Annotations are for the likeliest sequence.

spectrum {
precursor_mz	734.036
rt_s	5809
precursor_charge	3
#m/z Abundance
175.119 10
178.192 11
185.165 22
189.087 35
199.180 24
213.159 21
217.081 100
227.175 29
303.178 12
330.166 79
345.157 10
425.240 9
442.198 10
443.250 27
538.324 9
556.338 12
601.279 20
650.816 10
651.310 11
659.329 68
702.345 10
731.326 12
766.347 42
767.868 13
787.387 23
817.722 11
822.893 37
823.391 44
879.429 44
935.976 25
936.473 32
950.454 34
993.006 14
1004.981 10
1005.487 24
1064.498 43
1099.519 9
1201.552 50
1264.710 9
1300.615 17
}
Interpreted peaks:
y1	175.119
y2	303.178
y5	659.329
y6	787.387
y7	950.454
y8	1064.498
y9	1201.552
y9^2+	601.279
y10	1300.615
y10^2+	650.816
y12^2+	766.347
y13^2+	822.893
y14^2+	879.429
y15^2+	935.976
b2	217.081
b3	330.166
b4	443.250
b5	556.338
b4-18	425.240
b5-18	538.324
b17-17^2+	1004.981
a2	189.087
int LL-28	199.180
int LL	227.175
int LAC[+57.0215]	345.157
y13^2+ isotope	823.391
y15^2+ isotope	936.473
Peptide call: SQ[+0.9840]LLLLAC[+57.0215]VHNYQPC[+57.0215]VQR - very strong
PTMs: deamidation on Q2, carbamidomethylation on C8 and carbamidomethylation on C15
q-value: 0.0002
Protein: Endoplasmic reticulum aminopeptidase 1 (ERAP1, Q9NZ08)
Organism: Homo sapiens
Observed mass: 2199.086 Da
Order not fixed by the main ion series: S1-Q2, A7-C8, P14-V16

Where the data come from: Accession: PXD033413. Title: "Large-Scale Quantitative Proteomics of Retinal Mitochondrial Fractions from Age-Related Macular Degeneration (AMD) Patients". Species of origin: Homo sapiens. Enzymatic digestion was performed using trypsin. The instrument was Orbitrap Fusion Lumos.